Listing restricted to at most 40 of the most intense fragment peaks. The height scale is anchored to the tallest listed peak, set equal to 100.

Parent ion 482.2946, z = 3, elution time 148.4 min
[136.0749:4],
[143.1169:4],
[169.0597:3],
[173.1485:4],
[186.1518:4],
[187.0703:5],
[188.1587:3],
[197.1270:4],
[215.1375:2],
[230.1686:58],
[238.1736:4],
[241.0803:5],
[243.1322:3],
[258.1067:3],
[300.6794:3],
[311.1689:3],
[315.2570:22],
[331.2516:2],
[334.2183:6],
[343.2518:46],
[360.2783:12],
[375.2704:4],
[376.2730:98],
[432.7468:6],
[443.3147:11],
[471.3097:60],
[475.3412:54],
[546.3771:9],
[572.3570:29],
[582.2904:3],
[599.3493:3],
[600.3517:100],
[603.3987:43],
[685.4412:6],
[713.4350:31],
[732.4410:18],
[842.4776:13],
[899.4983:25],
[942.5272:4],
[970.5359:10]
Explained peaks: {"y1 +K(+229.16)": 376.2730, "y2 +V": 475.3412, "y2²⁺": 238.1736, "y3 +A": 546.3771, "y4 +G": 603.3987, "y5 +E": 732.4410, "b1 +(+229.16)-L": 343.2518, "b2 +Q": 471.3097, "b3 +E": 600.3517, "b4 +L": 713.4350, "b5 +E": 842.4776, "b6 +G": 899.4983, "b7 +A": 970.5359, "a1": 315.2570, "a2": 443.3147, "a3": 572.3570, "a4": 685.4412, "int. EG-H2O": 169.0597, "int. EG": 187.0703, "int. EL-CO": 215.1375, "int. EL": 243.1322, "int. QE": 258.1067, "cleaved tag": 230.1686}
Matches:
- (+229.16)-LQELEGAVK(+229.16) (99%)
Mods: a TMT 6/10/11-plex tag on the N-terminus and a TMT 6/10/11-plex tag on K9
Elemental formula: C59[13C]8H115N13[15N]2O19
Mass error: -5.7 ppm
Bonds covered: 8 of 8
Residues the ladder does not order: none

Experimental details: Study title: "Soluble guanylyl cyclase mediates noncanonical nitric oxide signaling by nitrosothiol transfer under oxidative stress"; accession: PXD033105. Organisms in this study: Mus musculus and Rattus norvegicus. Digestion: trypsin. For these measurements the instrument was Q Exactive HF.